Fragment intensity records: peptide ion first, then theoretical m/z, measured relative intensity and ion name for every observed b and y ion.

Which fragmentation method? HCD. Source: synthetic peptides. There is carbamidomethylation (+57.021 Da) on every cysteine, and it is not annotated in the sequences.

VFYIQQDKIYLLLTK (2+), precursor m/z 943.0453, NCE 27
147.113	18	y1
247.144	59	b2
248.160	75	y2
361.245	55	y3
410.207	100	b3
474.329	31	y4
523.292	22	b4
568.311	6	b9++
587.413	15	y5
617.874	2	y10++
649.843	15	b10++
651.350	13	b5
681.903	19	y11++
706.385	24	b11++
738.445	43	y12++
750.476	20	y6
762.927	15	b12++
779.409	10	b6
819.469	3	b13++
819.977	91	y13++
863.560	13	y7
869.993	7	b14++
893.511	23	y14++
894.436	12	b7
991.655	20	y8
1022.531	5	b8
1106.682	24	y9
1135.615	21	b9
1234.741	38	y10
1298.678	14	b10
1362.799	41	y11
1411.762	21	b11
1475.883	14	y12
1524.846	20	b12
1637.930	12	b13
1638.947	20	y13
1738.978	4	b14

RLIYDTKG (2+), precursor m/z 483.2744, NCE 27
204.134	11	y2
270.192	1	b2
305.182	61	y3
383.277	8	b3
420.209	1	y4
445.758	6	b7++
546.340	7	b4
583.272	1	y5
661.367	100	b5
762.414	48	b6

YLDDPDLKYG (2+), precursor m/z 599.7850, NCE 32
239.103	26	y2
277.155	57	b2
346.684	8	y6++
367.198	68	y3
392.182	21	b3
480.282	30	y4
507.209	20	b4
595.309	5	y5
604.261	2	b5
692.361	100	y6
719.288	8	b6
807.388	19	y7
832.372	10	b7
922.415	54	y8
960.467	7	b8
1035.499	16	y9

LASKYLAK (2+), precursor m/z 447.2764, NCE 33
147.113	52	y1
185.128	57	b2
218.150	42	y2
272.160	5	b3
311.700	7	y5++
331.234	40	y3
355.216	36	y6++
390.734	67	y7++
400.255	9	b4
494.297	64	y4
563.319	49	b5
622.392	20	y5
676.403	7	b6
709.424	100	y6
747.440	4	b7
780.461	76	y7

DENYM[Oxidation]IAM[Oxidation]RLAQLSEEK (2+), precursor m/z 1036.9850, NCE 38
147.113	56	y1
245.077	89	b2
276.155	66	y2
359.120	100	b3
405.198	17	y3
492.230	80	y4
522.183	44	b4
578.742	11	b9++
605.314	26	y5
669.218	14	b5
733.373	6	y6
804.410	16	y7
917.494	6	y8
1073.595	15	y9

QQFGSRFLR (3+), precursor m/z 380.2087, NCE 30
175.119	21	y1
288.203	6	y2
296.190	3	y4++
339.706	9	y5++
368.217	99	y6++
435.271	16	y3
441.751	100	y7++
482.754	3	b8++
505.780	14	y8++

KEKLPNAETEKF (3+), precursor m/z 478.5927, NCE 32
166.086	100	y1
258.145	36	b2
294.181	79	y2
298.692	7	b5++
355.713	11	b6++
386.240	14	b3
391.232	7	b7++
423.224	18	y3
455.753	11	b8++
468.227	21	y8++
499.324	57	b4
506.277	18	b9++
524.271	57	y4
570.798	18	b10++
588.817	7	y10++
596.377	7	b5
634.846	7	b11++
653.314	50	y5
710.420	7	b6
724.351	39	y6
781.457	7	b7
838.394	18	y7
910.499	11	b8
935.447	36	y8
1011.547	7	b9
1048.531	7	y9
1140.589	11	b10

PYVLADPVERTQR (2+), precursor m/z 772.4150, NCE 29
261.123	15	b2
360.192	23	b3
443.249	100	y7++
659.340	31	b6
885.490	38	y7

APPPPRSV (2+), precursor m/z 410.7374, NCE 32
169.097	17	b2
266.150	1	b3
278.166	7	y5++
326.692	13	y6++
375.219	10	y7++
458.272	7	y4
555.325	29	y5
652.378	100	y6
749.430	2	y7

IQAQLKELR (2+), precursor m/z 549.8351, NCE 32
175.119	28	y1
242.150	36	b2
288.203	25	y2
313.187	11	b3
417.246	10	y3
429.264	23	y7++
441.246	6	b4
493.293	23	y8++
545.341	20	y4
554.330	3	b5
658.425	23	y5
786.483	21	y6
811.467	5	b7
857.520	100	y7
985.579	10	y8

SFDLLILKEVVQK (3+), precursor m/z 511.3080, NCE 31
147.113	9	y1
235.108	17	b2
275.171	6	y2
350.135	10	b3
365.727	1	y6++
374.240	5	y3
422.269	5	y7++
473.308	5	y4
478.811	12	y8++
535.353	18	y9++
591.895	22	y10++
602.351	11	y5
649.408	100	y11++
722.942	12	y12++
730.446	17	y6
843.530	26	y7
956.614	16	y8
1069.698	4	y9

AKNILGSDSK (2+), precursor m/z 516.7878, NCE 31
147.113	5	y1
200.139	56	b2
234.145	46	y2
314.182	19	b3
349.172	3	y3
427.266	12	b4
436.204	7	y4
481.269	21	y9++
493.225	46	y5
540.350	9	b5
606.309	54	y6
719.393	26	y7
799.431	17	b8
833.436	100	y8

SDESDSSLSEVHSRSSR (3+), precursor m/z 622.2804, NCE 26
203.066	40	b2
296.662	1	y5++
332.109	20	b3
365.191	2	y6++
414.725	3	y7++
419.141	6	b4
479.247	3	y8++
522.763	17	y9++
534.168	4	b5
579.305	15	y10++
592.316	4	y5
621.200	2	b6
622.821	41	y11++
666.337	46	y12++
723.850	49	y13++
767.366	100	y14++
831.888	64	y15++
889.401	7	y16++